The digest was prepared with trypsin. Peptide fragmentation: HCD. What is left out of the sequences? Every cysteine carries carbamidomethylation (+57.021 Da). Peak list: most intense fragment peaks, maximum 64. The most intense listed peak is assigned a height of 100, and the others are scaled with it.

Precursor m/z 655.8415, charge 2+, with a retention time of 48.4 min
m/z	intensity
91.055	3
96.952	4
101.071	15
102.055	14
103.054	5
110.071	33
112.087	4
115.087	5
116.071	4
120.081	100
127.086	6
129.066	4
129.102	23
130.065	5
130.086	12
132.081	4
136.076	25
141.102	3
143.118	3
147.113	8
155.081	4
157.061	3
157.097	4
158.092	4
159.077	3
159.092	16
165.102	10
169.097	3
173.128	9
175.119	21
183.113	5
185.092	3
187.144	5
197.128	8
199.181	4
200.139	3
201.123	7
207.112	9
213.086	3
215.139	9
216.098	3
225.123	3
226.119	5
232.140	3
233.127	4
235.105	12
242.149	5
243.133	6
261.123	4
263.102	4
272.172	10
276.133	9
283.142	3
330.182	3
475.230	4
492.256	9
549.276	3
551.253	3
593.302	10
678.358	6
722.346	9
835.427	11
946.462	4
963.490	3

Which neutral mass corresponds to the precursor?
Result 1309.668 Da; calc: (m/z − 1.00728) × 2.

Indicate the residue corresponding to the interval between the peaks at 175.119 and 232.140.
The gap is 57.021, which matches glycine (G), residue mass 57.021.

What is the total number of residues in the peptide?
Number of residues: 11.

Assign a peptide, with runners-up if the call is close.
1. LSFQLETPYGR, confident

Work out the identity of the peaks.
- Q immonium, 101.071
- E immonium, 102.055
- R-NH3 immonium, 112.087
- F immonium, 120.081
- Y immonium, 136.076
- y1-NH3, 158.092
- a2, 173.128
- y1, 175.119
- b2-H2O, 183.113
- b2, 201.123
- int(LE-CO), 215.139
- int(LE-H2O), 225.123
- y2, 232.140
- int(PY-CO), 233.127
- int(QL), 242.149
- int(LE), 243.133
- int(PY), 261.123
- int(FQ), 276.133
- b3-H2O, 330.182
- y4-NH3, 475.230
- y4, 492.256
- y5, 593.302
- y6, 722.346
- y7, 835.427
- y8-NH3, 946.462
- y8, 963.490